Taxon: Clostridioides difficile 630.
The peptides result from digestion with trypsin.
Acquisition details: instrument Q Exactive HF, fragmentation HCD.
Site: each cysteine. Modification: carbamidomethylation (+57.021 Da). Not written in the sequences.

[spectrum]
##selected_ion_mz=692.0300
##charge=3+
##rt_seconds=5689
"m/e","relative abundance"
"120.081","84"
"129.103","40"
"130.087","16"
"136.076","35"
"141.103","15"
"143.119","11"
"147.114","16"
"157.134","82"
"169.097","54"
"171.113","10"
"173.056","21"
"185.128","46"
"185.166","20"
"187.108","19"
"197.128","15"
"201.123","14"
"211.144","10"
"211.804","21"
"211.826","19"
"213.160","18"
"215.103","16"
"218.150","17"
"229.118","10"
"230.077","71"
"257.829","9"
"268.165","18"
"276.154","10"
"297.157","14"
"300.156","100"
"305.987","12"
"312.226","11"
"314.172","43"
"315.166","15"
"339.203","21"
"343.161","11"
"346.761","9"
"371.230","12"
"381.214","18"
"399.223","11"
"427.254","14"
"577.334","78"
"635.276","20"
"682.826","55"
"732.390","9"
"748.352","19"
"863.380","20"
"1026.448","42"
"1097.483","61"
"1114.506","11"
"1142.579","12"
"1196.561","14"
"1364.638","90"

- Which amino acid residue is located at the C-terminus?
  Arginine (R).

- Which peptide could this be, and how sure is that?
  ALDVVIVPAVAYDIHCYR, 99%

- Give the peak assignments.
  136.076: imm Y; 141.103: internal PA-CO; 143.119: internal AV-CO; 157.134: a2; 169.097: internal PA; 171.113: internal AV; 185.128: b2; 185.166: internal VI-CO; 187.108: internal DV-CO; 197.128: internal VP; 201.123: internal LD-CO; 213.160: internal VI; 215.103: internal DV; 229.118: internal LD; 268.165: internal VPA; 300.156: b3; 312.226: internal VVI; 314.172: internal DVV; 339.203: internal PAVA; 371.230: a4; 381.214: b4-H2O; 399.223: b4; 427.254: internal LDVV; 635.276: y4; 682.826: y11 2+; 748.352: y5; 863.380: y6; 1026.448: y7; 1097.483: y8; 1196.561: y9; 1364.638: y11
Probably co-isolated: DGGIAAFIDAEHALDPVYAK (3+), giving 147.114: y1; 173.056: b2; 218.150: y2; 230.077: b3; 343.161: b4; 577.334: y5; 1142.579: y10